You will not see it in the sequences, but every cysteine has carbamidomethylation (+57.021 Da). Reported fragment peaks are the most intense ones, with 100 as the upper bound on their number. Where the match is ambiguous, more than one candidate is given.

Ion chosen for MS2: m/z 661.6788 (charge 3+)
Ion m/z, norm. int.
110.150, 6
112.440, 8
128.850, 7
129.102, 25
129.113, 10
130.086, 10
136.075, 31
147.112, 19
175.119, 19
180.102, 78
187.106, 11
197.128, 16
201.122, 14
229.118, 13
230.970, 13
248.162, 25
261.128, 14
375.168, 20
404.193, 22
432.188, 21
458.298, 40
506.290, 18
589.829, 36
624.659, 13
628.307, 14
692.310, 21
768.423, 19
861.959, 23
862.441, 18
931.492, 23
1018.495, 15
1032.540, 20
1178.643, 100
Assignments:
- y1, 147.11
- y2, 248.16
- y10, 1178.64
- y10++, 589.83
- y15++, 861.96
- b2, 261.13
- b6, 692.31
- y1-H2O, 129.10
- y1-NH3, 130.09
- b2-CH4SO, 197.13
- b6-CH4SO, 628.31
- int PNY, 375.17
- int GPNY, 432.19
- Y immonium, 136.08
Interpretation: IM(+15.99)GPNYIPGEKKDLYTK, 0.90
Mods: oxidation on M2 | Calculated monoisotopic mass: 1982.0183 Da | Precursor error: -1.9 ppm | Explained intensity: 51% | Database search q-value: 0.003 | Species: Arabidopsis thaliana | Precursor neutral mass: 1982.015 Da | Residues whose order the peaks leave open: I1-M2, G3-Y6, P8-Y15

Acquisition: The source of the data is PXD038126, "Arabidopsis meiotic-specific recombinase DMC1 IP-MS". The sample was obtained from Arabidopsis thaliana. The study searched for regulators of the meiotic recombinase DMC1 stability in Arabidopsis by anti-FLAG immunoprecipitation-mass spectrometry of DMC1-FLAG transgenic plants, with empty-vector (FLAG) plants used to remove background interactors. Candidate interactors were analysed for GO enrichment and DMC1 ubiquitination sites were mapped. Sample conditions: treatment: anti-FLAG immunoprecipitation. The sample was digested using trypsin. Setup: Orbitrap Fusion Lumos, HCD.